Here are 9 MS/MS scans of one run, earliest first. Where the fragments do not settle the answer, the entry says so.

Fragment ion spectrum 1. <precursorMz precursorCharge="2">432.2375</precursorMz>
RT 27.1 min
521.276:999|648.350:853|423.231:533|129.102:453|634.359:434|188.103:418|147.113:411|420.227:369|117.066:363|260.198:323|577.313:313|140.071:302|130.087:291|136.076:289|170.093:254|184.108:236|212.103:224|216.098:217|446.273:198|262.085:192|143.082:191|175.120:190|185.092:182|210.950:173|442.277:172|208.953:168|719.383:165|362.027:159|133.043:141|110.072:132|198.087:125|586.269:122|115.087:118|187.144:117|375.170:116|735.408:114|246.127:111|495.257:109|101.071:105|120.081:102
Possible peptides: {"QTITC[+57.0215]LK": "very strong"}
Explained intensity: 44%
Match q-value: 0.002
Fragment ions: 521.276 [y4] | 423.231 [p-H2O²⁺] | 129.102 [y1-H2O] | 634.359 [y5] | 147.113 [y1] | 420.227 [y3] | 260.198 [y2] | 130.087 [y1-NH3] | 212.103 [b2-H2O] | 133.043 [immonium C(cam)] | 586.269 [b5-H2O] | 375.170 [int ITC[+57.0215]] | 735.408 [y6] | 101.071 [a1]

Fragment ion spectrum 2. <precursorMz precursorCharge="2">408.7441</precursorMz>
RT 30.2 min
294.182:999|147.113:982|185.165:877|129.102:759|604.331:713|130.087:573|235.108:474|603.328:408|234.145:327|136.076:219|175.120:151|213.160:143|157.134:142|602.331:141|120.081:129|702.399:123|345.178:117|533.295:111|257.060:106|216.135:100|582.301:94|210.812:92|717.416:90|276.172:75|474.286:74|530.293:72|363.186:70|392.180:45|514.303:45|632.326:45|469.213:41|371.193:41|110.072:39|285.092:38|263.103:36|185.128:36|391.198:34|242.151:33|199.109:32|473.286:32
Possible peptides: {"VIAGLESK": "strong"}
Explained intensity: 59%
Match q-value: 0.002
Fragment ions: 147.113 [y1] | 185.165 [a2] | 129.102 [y1-H2O] | 604.331 [y6] | 130.087 [y1-NH3] | 234.145 [y2] | 213.160 [b2] | 157.134 [int IA-CO] | 345.178 [y3-H2O] | 533.295 [y5] | 216.135 [y2-H2O] | 717.416 [y7] | 363.186 [y3] | 371.193 [int AGLE] | 185.128 [int IA] | 242.151 [int IAG]

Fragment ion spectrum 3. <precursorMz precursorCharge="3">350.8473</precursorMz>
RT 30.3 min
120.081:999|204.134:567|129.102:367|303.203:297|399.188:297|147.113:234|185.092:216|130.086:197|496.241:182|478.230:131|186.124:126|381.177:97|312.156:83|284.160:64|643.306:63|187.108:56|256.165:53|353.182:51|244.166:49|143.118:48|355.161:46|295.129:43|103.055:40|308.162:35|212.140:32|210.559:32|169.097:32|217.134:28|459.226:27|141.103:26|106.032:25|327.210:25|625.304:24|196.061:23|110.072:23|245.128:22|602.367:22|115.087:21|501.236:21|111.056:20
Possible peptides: unidentified

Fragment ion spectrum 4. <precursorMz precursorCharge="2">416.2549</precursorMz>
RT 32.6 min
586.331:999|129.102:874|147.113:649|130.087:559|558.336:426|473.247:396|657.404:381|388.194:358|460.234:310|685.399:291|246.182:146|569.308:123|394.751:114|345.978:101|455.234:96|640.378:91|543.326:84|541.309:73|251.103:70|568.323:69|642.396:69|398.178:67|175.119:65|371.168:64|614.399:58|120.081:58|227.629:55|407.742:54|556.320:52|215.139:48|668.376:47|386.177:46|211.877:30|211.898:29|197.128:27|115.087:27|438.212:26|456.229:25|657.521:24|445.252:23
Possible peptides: unassigned

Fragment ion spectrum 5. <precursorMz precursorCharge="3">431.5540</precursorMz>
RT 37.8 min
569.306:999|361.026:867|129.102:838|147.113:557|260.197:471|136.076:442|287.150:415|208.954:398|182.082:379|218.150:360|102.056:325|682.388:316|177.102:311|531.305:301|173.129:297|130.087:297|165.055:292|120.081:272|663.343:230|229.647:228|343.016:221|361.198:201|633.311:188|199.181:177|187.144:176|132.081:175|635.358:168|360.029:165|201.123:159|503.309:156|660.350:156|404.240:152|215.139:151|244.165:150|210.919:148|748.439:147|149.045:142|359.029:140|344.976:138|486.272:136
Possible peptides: {"KATKAC[+57.0215]EEDIK": "moderate"}
Fragment ions: 129.102 [y1-H2O] | 147.113 [y1] | 260.197 [y2] | 102.056 [immonium E] | 130.087 [y1-NH3] | 633.311 [y5] | 660.350 [b6]

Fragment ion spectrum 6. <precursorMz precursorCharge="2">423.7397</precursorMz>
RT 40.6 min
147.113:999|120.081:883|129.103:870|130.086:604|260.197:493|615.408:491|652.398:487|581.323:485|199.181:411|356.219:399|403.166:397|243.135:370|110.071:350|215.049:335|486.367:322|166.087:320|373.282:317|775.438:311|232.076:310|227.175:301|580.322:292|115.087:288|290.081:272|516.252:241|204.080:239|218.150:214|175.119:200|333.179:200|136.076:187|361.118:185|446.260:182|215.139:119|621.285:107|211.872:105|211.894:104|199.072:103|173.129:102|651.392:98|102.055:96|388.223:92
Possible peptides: {"AC[+57.0215]EILIK": "very strong"}
Explained intensity: 49%
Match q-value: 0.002
Fragment ions: 147.113 [y1] | 129.103 [y1-H2O] | 130.086 [y1-NH3] | 260.197 [y2] | 615.408 [y5] | 356.219 [int EIL] | 403.166 [int C[+57.0215]EI] | 486.367 [y4] | 373.282 [y3] | 775.438 [y6] | 232.076 [b2] | 516.252 [int C[+57.0215]EIL] | 204.080 [a2] | 361.118 [b3] | 102.055 [immonium E] | 388.223 [y6²⁺]

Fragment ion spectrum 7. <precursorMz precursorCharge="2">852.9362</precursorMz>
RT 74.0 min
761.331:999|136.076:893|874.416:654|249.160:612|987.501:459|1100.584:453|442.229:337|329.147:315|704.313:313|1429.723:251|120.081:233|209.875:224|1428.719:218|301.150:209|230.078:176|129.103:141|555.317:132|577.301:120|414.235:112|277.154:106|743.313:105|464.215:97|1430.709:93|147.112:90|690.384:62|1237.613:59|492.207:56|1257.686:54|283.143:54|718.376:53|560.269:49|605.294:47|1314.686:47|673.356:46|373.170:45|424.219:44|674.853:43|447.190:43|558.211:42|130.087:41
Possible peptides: unknown

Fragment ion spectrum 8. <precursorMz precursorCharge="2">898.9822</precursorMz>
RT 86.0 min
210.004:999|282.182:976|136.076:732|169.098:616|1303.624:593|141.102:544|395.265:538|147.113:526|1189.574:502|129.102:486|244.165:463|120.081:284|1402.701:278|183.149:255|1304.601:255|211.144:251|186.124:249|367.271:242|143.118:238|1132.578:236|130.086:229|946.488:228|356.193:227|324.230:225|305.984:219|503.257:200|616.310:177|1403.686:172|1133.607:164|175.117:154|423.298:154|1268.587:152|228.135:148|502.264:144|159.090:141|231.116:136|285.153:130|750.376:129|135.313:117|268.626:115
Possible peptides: {"APIIVNGWNDLSADAIK": "very strong"}
Explained intensity: 56%
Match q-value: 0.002
Fragment ions: 282.182 [b3] | 169.098 [b2] | 1303.624 [y12] | 141.102 [a2] | 395.265 [b4] | 147.113 [y1] | 1189.574 [y11] | 129.102 [y1-H2O] | 1402.701 [y13] | 183.149 [int PI-CO] | 211.144 [int PI] | 367.271 [a4] | 1132.578 [y10] | 130.086 [y1-NH3] | 946.488 [y9] | 324.230 [int PII] | 423.298 [int PIIV] | 159.090 [immonium W]

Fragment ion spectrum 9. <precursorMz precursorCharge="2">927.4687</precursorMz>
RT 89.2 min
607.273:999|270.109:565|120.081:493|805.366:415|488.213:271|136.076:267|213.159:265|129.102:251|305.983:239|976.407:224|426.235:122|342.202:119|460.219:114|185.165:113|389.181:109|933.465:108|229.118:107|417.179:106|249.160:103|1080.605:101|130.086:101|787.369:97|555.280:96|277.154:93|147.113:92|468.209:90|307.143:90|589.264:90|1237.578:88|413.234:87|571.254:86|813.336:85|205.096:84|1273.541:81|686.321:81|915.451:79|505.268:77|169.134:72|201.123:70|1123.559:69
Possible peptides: none found

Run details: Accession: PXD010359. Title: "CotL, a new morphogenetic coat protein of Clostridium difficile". Source species: Clostridioides difficile 630. Recorded for this sample: strain: 630; material: spores; extract: total spore proteins, urea 8 M. Enzyme: trypsin. Setup: Q Exactive HF, HCD.